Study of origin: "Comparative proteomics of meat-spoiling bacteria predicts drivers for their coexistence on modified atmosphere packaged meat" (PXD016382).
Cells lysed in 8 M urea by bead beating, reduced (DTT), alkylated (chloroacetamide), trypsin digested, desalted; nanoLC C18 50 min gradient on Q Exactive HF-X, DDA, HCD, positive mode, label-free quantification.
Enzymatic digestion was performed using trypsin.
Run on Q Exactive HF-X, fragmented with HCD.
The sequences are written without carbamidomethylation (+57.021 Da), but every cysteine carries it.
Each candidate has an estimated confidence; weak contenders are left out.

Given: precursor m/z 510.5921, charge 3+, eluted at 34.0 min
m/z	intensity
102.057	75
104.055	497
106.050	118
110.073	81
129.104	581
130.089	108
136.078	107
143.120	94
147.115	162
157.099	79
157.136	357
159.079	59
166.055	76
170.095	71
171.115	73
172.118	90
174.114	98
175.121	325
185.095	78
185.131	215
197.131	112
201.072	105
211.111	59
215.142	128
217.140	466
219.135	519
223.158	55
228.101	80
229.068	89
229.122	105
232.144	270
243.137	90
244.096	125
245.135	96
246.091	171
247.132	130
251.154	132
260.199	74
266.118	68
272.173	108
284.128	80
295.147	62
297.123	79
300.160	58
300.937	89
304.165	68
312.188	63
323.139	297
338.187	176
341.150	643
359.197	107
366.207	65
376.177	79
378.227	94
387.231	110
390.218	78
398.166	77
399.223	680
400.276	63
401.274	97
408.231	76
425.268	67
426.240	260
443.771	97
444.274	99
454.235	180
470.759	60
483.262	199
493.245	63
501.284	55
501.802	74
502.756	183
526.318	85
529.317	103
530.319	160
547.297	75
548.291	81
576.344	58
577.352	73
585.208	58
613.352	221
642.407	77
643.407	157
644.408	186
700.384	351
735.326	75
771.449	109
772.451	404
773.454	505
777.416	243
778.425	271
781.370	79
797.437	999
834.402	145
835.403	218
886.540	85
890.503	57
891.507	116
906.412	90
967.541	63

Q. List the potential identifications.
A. MNESTGLPSSTIHR
Conf.: 0.99

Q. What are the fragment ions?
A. 175.121 [y1], 425.268 [y3], 526.318 [y4], 613.352 [y5], 700.384 [y6], 797.437 [y7], 399.223 [y7 2+], 967.541 [y9], 246.091 [b2], 390.218 [y7-H2O 2+], 229.068 [b2-NH3], 359.197 [int STGL], 102.057 [E immonium], 104.055 [M immonium], 110.073 [H immonium]

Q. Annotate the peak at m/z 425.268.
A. That's y3 at m/z 425.268, in other words the last 3 residues (IHR), charge 1+.

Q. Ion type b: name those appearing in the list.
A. b2.